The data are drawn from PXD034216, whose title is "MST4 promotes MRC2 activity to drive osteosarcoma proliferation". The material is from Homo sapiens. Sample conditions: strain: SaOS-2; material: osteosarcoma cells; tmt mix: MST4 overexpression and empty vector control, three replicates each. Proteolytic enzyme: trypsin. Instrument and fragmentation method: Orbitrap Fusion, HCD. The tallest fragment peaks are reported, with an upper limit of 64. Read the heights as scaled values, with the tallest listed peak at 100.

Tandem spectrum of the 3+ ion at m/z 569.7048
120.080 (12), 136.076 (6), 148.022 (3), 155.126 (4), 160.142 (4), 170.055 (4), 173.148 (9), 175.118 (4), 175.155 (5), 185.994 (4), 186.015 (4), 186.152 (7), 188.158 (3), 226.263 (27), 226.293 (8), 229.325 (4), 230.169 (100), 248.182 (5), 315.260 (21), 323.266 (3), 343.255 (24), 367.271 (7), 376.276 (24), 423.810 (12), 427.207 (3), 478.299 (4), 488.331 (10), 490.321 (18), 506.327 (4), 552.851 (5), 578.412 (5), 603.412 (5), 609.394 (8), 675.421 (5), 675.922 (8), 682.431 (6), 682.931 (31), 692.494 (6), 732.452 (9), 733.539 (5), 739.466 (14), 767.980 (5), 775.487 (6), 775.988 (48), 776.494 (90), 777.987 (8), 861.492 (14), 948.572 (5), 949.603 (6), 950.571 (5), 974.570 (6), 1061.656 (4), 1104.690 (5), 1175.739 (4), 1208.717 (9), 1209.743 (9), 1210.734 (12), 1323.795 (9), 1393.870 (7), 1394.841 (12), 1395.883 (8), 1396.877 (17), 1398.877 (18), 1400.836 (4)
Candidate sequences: {"(tmt)-LM(diox)LIELK(tmt)K(tmt)": 0.90}
Calculated mass: 1706.0984 Da
Explained intensity: 35%
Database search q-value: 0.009
Source protein: Nesprin-2 (SYNE2, Q8WXH0)
Organism: Homo sapiens
Precursor neutral mass: 1706.093 Da
Stretches of unproven order: M2-I4
Peak identities:
whole tag 230.17
a1 315.26
b1 343.26
y2 2+ 367.27
y1 376.28
y3 2+ 423.81
y4 2+ 488.33
y7 2+ 682.93
b4 732.45
y2 733.54
b5 861.49
b6 974.57